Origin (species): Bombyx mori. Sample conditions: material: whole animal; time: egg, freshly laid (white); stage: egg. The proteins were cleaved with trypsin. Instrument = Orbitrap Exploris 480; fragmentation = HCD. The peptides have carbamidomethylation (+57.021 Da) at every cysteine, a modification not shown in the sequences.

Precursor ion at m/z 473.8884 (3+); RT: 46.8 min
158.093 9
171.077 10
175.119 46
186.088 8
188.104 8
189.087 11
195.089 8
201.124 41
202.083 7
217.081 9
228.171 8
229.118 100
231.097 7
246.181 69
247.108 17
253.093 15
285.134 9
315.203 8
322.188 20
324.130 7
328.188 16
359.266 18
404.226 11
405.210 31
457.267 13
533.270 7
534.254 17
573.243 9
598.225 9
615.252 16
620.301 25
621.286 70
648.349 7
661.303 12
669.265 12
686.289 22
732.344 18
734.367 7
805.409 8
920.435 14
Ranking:
  NTFHDAISETQ[Deamidated]R (confidence 98%)
Modified residues: deamidation on Q11; Elemental formula: C59H90N18O23; Error: +0.5 ppm; Backbone bonds with an ion: 7 of 11; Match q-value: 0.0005; Species: Bombyx mori; Neutral mass: 1418.643 Da; Order taken from the database: N1-H4, T10-Q11
Peaks accounted for:
| m/z | ion |
|---|---|
| 158.093 | y1-NH3 |
| 175.119 | y1 |
| 188.104 | a2 |
| 324.130 | internal-HDA |
| 405.210 | y3 |
| 534.254 | y4 |
| 598.225 | b5-NH3 |
| 615.252 | b5 |
| 621.286 | y5 |
| 669.265 | b6-NH3 |
| 686.289 | b6 |
| 734.367 | y6 |
| 805.409 | y7 |
| 920.435 | y8 |